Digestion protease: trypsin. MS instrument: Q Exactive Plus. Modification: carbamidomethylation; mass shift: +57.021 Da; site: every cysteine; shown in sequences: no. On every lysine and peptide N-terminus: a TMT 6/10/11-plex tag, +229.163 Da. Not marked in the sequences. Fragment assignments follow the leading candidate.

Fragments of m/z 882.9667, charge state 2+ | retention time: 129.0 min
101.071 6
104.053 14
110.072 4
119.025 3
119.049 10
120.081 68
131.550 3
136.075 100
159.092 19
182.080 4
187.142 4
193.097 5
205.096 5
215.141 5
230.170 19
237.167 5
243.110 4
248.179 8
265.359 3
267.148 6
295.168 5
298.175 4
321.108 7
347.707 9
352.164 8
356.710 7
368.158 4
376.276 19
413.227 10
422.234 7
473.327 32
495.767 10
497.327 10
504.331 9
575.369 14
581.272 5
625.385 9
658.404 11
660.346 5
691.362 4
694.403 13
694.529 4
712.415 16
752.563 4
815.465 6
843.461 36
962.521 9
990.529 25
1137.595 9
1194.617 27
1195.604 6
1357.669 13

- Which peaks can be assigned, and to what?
  182.080 = y1 +Y, 295.168 = y2 +L, 497.327 = b3 +GPI, 625.385 = b4 +Q, 712.415 = b5 +S, 843.461 = b6 +M, 990.529 = b7 +F, 1137.595 = b8 +F, 1194.617 = b9 +G, 1357.669 = b10 +Y, 694.403 = b5-H2O, 815.465 = a6, 205.096 = internal FG, 352.164 = internal FFG, 368.158 = internal FGY, 101.071 = immonium Q, 104.053 = immonium M, 120.081 = immonium F, 136.075 = immonium Y, 230.170 = intact tag

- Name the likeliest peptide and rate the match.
  GPIQSMFFGYLLY
How sure: almost certain

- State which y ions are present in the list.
  y1 and y2.

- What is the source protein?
  Protein HP-25 homolog 2 (Q2KIU3), residues 198 to 210 (not unique: other genes encoding it, 2).

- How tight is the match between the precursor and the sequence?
  From the calculated m/z, 882.9653, an error of +1.6 ppm follows.